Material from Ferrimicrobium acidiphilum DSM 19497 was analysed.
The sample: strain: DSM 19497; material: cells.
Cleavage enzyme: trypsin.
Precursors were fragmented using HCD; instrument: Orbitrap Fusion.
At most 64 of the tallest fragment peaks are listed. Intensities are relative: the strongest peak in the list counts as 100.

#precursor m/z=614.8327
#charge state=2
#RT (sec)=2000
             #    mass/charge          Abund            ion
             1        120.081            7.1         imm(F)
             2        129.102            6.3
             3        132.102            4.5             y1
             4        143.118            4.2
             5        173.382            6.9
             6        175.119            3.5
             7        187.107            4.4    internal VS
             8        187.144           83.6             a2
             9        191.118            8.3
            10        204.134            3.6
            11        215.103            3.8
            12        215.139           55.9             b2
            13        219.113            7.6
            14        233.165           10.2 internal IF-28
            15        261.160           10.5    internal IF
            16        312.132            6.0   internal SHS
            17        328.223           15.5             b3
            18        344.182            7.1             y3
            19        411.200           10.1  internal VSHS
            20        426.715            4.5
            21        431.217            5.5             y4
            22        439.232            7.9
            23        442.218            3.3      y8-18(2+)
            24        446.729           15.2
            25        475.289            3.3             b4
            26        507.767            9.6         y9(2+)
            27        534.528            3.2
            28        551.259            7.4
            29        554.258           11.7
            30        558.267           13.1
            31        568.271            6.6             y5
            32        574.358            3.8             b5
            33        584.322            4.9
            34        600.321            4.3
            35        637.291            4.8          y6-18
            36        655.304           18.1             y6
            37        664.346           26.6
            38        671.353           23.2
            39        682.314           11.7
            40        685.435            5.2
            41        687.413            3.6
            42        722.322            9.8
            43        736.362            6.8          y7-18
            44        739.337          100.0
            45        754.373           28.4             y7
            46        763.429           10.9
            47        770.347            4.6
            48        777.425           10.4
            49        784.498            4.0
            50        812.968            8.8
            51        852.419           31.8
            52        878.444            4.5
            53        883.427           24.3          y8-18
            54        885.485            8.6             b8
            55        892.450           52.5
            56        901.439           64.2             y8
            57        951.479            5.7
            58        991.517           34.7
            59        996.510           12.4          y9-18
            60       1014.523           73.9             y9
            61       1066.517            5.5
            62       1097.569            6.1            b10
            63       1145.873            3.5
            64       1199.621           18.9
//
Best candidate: TIIFVSHSPDL, probability 99%
Modified residues: none | Formula: C57H89N13O17 | Precursor mass error: +0.7 ppm | Share of listed intensity explained: 50% | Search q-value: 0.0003 | Protein: Teichoic acids export ATP-binding protein TagH (tagH, A0A0D8FVE7) | Residues: 198-208 | Organism: Ferrimicrobium acidiphilum | Measured neutral mass: 1227.651 Da | Peptide ends: one end was not made by the enzyme